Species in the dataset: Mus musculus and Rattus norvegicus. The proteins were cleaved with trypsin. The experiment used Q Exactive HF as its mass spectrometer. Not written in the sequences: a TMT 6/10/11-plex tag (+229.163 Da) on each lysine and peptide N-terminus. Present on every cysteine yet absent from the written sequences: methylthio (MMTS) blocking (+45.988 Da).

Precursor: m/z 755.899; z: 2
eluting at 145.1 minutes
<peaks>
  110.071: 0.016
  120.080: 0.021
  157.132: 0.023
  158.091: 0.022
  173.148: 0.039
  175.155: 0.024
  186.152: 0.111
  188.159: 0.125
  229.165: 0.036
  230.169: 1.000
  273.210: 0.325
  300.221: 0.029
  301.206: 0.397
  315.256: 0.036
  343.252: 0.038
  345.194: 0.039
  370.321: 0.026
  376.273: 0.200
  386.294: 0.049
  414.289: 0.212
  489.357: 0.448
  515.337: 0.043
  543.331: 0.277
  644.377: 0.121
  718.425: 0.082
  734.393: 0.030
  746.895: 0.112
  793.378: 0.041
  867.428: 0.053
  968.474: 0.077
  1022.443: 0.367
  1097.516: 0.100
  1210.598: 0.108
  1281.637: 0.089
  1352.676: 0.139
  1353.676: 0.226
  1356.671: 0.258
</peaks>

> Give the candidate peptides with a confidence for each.
* ALETCGGDLK - 0.99

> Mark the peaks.
intact tag 230.169; a1 273.210; b1 301.206; y1 376.273; a2 386.294; b2 414.289; y2 489.357; a3 515.337; b3 543.331; b4 644.377; y5 718.425; precursor-H2O++ 746.895; b5 793.378; y6 867.428; y7 968.474; b8 1022.443; y8 1097.516; y9 1210.598

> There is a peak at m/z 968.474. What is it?
m/z: 968.474 | Ion: y7 | Description: the last 7 residues (TCGGDLK), charge 1+